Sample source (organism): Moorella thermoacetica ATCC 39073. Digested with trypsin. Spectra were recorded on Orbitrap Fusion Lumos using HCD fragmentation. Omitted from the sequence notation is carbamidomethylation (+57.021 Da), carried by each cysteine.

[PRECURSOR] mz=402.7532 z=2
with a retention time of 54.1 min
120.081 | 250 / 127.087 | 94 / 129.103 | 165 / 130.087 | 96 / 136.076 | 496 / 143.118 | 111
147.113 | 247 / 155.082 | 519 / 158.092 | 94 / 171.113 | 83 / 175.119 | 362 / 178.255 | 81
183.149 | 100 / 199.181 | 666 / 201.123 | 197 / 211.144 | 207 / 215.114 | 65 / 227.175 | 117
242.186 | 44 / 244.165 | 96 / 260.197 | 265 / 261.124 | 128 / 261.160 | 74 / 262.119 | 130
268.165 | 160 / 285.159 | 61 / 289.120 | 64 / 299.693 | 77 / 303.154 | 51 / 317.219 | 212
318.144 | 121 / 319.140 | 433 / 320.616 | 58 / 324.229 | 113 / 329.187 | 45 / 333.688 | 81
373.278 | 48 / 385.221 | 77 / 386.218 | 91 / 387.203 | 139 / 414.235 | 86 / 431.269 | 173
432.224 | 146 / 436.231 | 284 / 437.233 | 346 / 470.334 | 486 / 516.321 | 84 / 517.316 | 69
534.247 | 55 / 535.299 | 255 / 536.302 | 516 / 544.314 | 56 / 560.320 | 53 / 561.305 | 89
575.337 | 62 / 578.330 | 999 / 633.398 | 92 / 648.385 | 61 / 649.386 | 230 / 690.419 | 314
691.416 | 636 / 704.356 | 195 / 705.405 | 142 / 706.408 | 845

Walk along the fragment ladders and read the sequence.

Precursor (2+) at m/z 402.7532: neutral mass 803.492 Da.

y series, C-terminal end first, starting from the mass of water plus a proton (19.018):
y1 147.113: +128.095 = K
y2 260.197: +113.084 = L/I
y3 317.219: +57.022 = G
y5 578.330: +261.111 = a gap (could be F + N, in either order)
y6 691.416: +113.086 = L/I
Subtracting the last y ion from MH+: 113.08 = L/I

The steps fix LL<261.111>GLK, where a mass stands for residues that they leave open. I and L are not distinguished.

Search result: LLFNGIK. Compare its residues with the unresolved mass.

FN accounts for the 261.111 gap (calc. 261.111).
Calculated mass 803.491 Da; observed 803.492 Da.

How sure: confident
Ions assigned: 120.08 = imm F; 129.10 = y1-H2O; 130.09 = y1-NH3; 147.11 = y1; 199.18 = a2; 227.18 = b2; 242.19 = y2-H2O; 260.20 = y2; 285.16 = int NGI; 317.22 = y3; 319.14 = int FNG; 414.24 = y4-NH3; 432.22 = int LFNG; 561.31 = y5-NH3; 578.33 = y5; 691.42 = y6
Probably co-isolated: LGYPLLK [z=2] - 171.11 = b2; 373.28 = y3; 470.33 = y4; 544.31 = b5; 633.40 = y5; 690.42 = y6